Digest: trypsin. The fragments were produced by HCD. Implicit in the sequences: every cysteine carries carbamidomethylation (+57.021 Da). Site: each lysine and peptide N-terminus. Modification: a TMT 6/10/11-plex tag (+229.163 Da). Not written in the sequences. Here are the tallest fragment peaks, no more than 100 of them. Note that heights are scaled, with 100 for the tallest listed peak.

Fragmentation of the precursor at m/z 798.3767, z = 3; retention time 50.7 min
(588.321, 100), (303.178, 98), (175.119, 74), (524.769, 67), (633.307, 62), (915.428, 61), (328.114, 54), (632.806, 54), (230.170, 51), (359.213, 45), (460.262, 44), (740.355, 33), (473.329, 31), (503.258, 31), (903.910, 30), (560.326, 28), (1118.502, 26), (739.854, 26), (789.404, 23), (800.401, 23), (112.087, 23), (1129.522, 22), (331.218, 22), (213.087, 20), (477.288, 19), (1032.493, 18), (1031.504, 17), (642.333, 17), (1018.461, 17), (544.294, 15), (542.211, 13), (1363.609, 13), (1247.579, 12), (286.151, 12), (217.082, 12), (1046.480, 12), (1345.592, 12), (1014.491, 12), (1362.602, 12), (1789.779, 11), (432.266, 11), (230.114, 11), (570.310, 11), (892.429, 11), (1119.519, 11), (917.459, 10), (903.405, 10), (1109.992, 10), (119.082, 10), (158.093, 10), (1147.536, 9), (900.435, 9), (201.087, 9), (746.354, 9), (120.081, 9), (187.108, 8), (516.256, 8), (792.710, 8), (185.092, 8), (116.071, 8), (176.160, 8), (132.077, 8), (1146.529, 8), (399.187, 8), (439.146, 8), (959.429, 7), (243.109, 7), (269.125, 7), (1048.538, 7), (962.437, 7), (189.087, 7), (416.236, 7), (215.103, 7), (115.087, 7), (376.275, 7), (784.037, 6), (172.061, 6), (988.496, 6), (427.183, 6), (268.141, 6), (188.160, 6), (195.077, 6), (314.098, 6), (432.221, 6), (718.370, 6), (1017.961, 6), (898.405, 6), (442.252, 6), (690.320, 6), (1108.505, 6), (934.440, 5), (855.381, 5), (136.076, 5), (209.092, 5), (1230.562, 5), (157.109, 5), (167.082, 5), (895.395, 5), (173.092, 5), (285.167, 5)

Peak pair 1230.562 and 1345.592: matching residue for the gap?
The interval measures 115.030 and matches aspartate (D), residue mass 115.027.

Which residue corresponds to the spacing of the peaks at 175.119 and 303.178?
The observed gap, 128.059, agrees with the residue mass of glutamine (Q), 128.059.

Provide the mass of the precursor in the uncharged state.
With 1.00728 as the proton mass, (m/z − 1.00728) × 3 = 2392.108 Da.

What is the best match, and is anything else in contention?
ETQPDDVDTDNQFRAEQR
ID confidence: very high

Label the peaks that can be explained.
175.119 -> y1, 303.178 -> y2, 432.221 -> y3, 503.258 -> y4, 1048.538 -> y8, 524.769 -> y8 2+, 632.806 -> y10 2+, 690.320 -> y11 2+, 739.854 -> y12 2+, 903.405 -> y15 2+, 1017.961 -> y17 2+, 359.213 -> b1, 460.262 -> b2, 588.321 -> b3, 800.401 -> b5, 915.428 -> b6, 1014.491 -> b7, 1129.522 -> b8, 1230.562 -> b9, 1345.592 -> b10, 157.109 -> y1-H2O, 158.093 -> y1-NH3, 285.167 -> y2-H2O, 286.151 -> y2-NH3, 642.333 -> y5-NH3, 789.404 -> y6-NH3, 917.459 -> y7-NH3, 1031.504 -> y8-NH3, 516.256 -> y8-NH3 2+, 1146.529 -> y9-NH3, 1247.579 -> y10-NH3, 1362.602 -> y11-NH3, 442.252 -> b2-H2O, 570.310 -> b3-H2O, 898.405 -> b6-NH3, 331.218 -> a1, 432.266 -> a2, 560.326 -> a3, 792.710 -> prec-NH3 3+, 173.092 -> AE-CO internal, 185.092 -> PD-CO internal, 187.108 -> DV-CO internal, 189.087 -> DT-CO internal, 201.087 -> AE internal, 213.087 -> PD internal, 215.103 -> DV internal, 217.082 -> DT internal, 230.114 -> TQ internal, 243.109 -> NQ internal, 328.114 -> PDD internal, 427.183 -> PDDV internal, 542.211 -> PDDVD internal, 112.087 -> imm. R-NH3, 120.081 -> imm. F, 230.170 -> cleaved tag, 633.307 -> y10 2+ 13C, 740.355 -> y12 2+ 13C, 1147.536 -> y9-NH3 13C, 1363.609 -> y11-NH3 13C

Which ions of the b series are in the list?
b1, b2, b3, b5, b6, b7, b8, b9 and b10.